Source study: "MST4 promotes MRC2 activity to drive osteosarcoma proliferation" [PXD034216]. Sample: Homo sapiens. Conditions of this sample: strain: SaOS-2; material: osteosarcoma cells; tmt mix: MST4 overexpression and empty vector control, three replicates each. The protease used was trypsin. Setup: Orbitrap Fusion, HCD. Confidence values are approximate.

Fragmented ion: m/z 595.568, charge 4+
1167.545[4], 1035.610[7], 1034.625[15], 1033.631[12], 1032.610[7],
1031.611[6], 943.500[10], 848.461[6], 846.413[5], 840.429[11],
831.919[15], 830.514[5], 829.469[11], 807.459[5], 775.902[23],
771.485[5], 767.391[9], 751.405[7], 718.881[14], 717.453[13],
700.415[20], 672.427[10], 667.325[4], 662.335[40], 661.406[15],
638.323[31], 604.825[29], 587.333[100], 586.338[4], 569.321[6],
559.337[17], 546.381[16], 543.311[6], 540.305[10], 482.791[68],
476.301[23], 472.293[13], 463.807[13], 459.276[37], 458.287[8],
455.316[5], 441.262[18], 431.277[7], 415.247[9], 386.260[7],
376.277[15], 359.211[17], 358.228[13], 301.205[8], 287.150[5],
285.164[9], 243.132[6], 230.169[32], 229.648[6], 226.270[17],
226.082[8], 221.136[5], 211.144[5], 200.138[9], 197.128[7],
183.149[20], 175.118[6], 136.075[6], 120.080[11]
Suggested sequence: (+229.16)-AGTQIENIDEDFRDGLK(+229.16) [99%]
Modified residues: a TMT 6/10/11-plex tag on the N-terminus and a TMT 6/10/11-plex tag on K17 | Elemental formula: C97[13C]8H169N25[15N]2O35 | Matched intensity: 63% | Backbone bonds with an ion: 14 of 16 | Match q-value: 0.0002 | Protein: Alpha-actinin-4 (ACTN4, O43707) | Taxon: Homo sapiens
Peaks accounted for:
y1+ +K(+229.16): 376.277
y3+ +GL: 546.381
y4+ +D: 661.406
y6++ +FR: 482.791
y7++ +D: 540.305
y8++ +E: 604.825
y9++ +D: 662.335
y10++ +I: 718.881
y11++ +N: 775.902
y12++ +E: 840.429
b1+ +(+229.16)-A: 301.205
b2+ +G: 358.228
b3+ +T: 459.276
b4+ +Q: 587.333
b5+ +I: 700.415
b6+ +E: 829.469
b7+ +N: 943.500
y11-NH3++: 767.391
y12-NH3++: 831.919
b3-H2O+: 441.262
b4-H2O+: 569.321
a3+: 431.277
a4+: 559.337
a5+: 672.427
internal-IE: 243.132
imm. F: 120.080
tag ion: 230.169